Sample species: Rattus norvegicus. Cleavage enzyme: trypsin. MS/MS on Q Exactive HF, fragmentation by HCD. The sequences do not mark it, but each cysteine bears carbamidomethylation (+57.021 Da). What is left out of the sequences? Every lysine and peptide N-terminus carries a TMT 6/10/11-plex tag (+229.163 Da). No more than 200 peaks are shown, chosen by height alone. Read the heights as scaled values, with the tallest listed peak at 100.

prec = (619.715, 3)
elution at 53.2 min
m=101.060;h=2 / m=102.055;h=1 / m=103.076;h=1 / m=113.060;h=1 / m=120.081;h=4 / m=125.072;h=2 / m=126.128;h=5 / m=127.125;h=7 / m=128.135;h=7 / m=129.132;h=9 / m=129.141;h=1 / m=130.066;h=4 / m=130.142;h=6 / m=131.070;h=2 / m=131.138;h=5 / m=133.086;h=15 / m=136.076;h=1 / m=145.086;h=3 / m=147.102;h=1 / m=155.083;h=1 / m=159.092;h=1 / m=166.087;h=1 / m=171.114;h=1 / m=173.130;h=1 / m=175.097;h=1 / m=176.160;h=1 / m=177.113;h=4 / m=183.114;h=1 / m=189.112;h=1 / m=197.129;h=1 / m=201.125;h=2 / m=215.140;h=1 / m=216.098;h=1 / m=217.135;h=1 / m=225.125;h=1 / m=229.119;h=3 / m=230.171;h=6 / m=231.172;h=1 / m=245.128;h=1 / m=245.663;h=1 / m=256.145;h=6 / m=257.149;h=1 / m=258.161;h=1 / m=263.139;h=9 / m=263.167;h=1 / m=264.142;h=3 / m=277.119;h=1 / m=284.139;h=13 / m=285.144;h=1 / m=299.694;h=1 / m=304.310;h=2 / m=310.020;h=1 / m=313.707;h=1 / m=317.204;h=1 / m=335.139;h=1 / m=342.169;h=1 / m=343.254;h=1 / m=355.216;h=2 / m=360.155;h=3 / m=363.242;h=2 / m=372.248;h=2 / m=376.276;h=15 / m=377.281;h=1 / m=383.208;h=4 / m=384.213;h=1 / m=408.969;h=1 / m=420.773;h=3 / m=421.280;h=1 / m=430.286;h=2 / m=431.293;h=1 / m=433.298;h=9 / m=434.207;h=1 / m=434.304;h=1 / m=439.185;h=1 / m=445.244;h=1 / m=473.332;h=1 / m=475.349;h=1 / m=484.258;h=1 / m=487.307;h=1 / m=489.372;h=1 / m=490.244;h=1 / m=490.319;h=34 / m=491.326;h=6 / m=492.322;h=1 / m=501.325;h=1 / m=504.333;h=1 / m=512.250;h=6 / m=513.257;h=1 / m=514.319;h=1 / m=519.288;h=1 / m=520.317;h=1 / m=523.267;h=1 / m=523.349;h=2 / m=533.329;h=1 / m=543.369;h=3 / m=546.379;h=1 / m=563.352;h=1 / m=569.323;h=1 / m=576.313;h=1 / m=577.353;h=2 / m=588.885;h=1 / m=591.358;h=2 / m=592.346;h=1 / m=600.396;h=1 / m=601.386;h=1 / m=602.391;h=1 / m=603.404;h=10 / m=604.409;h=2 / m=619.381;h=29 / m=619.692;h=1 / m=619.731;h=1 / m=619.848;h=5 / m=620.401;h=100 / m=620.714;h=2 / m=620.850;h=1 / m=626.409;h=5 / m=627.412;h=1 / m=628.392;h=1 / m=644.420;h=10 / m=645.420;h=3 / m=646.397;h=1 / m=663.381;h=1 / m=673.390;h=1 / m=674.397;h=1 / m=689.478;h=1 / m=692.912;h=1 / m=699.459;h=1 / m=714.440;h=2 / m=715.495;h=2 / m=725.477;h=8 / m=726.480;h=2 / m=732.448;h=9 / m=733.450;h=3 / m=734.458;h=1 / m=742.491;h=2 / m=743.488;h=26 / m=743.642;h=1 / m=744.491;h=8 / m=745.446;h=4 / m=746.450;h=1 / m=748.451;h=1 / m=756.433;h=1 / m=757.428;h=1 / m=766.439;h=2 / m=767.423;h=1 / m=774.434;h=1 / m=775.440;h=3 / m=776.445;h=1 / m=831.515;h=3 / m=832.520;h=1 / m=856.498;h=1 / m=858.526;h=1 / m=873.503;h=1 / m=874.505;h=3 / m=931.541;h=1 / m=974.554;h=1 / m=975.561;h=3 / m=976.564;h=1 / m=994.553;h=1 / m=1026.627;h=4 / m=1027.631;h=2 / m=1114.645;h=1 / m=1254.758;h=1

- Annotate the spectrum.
  102.055 (Imm-E), 126.128 (tag reporter), 127.125 (tag reporter), 128.135 (tag reporter), 129.132 (tag reporter), 129.141 (tag reporter), 130.142 (tag reporter), 131.138 (tag reporter), 159.092 (Imm-W), 171.114 (int. LG), 173.130 (int. TV-CO), 183.114 (int. TV-H2O), 197.129 (int. VP), 201.125 (int. TV), 215.140 (int. LT), 229.119 (int. VE), 230.171 (intact tag), 231.172 (intact tag isotope), 245.663 (y3++), 256.145 (int. PW-CO), 257.149 (int. PW-CO isotope), 284.139 (int. PW), 285.144 (int. PW isotope), 317.204 (b1), 376.276 (y1), 377.281 (y1 isotope), 383.208 (int. VPW), 384.213 (int. VPW isotope), 430.286 (b2), 431.293 (b2 isotope), 433.298 (y2), 434.304 (y2 isotope), 484.258 (int. TVPW), 490.319 (y3), 491.326 (y3 isotope), 512.250 (int. PWVE), 513.257 (int. PWVE isotope), 514.319 (y12+++), 543.369 (b3), 603.404 (y4), 604.409 (y4 isotope), 626.409 (b4-H2O), 627.412 (b4-H2O isotope), 644.420 (b4), 645.420 (b4 isotope), 715.495 (a5), 725.477 (b5-H2O), 726.480 (b5-H2O isotope), 732.448 (y5), 733.450 (y5 isotope), 734.458 (y5 2nd isotope), 743.488 (b5), 744.491 (b5 isotope), 831.515 (y6), 832.520 (y6 isotope), 1026.627 (b7), 1027.631 (b7 isotope), 1114.645 (y8)

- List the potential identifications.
  * SILTVPWVELGGK (0.99)